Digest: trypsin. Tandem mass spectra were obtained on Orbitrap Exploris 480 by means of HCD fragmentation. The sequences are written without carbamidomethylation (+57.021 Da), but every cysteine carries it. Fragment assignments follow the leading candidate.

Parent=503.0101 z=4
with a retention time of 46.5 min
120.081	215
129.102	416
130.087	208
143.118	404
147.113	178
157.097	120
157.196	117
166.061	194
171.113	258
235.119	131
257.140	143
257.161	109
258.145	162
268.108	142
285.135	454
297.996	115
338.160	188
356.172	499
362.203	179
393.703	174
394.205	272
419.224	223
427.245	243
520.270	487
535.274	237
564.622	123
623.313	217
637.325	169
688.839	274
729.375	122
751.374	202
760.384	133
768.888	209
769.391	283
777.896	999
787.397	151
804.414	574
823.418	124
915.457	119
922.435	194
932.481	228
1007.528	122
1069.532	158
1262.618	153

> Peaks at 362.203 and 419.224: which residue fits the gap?
A gap of 57.021 fits glycine (G), residue mass 57.021.

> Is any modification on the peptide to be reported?
Negative.

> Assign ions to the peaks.
147.113 y1 +K, 362.203 y3 +SQ, 419.224 y4 +G, 520.270 y5 +T, 804.414 y9, 932.481 y10 +Q, 1069.532 y11 +H, 535.274 y11++, 729.375 y15++, 777.896 y16++ +P, 564.622 y17+++ +H, 637.325 y19+++ +AF, 171.113 b2 +VA, 1262.618 b12, 688.839 b14++ +GG, 129.102 y1-H2O, 130.087 y1-NH3, 257.161 y2-H2O, 258.145 y2-NH3, 787.397 y9-NH3, 393.703 y9-H2O++, 394.205 y9-NH3++, 915.457 y10-NH3, 768.888 y16-H2O++, 769.391 y16-NH3++, 623.313 b12-NH3++, 143.118 a2, 235.119 int(HP), 257.140 int(FH-CO), 285.135 int(FH), 356.172 int(AFH), 120.081 Imm-F

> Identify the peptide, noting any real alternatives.
VAFHPSSTLHQGGGLTGSQK
Posterior probability: 0.99
Other candidates: none found

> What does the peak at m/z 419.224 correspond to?
m/z: 419.224 | Ion: y4 | Description: the last 4 residues (GSQK), charge 1+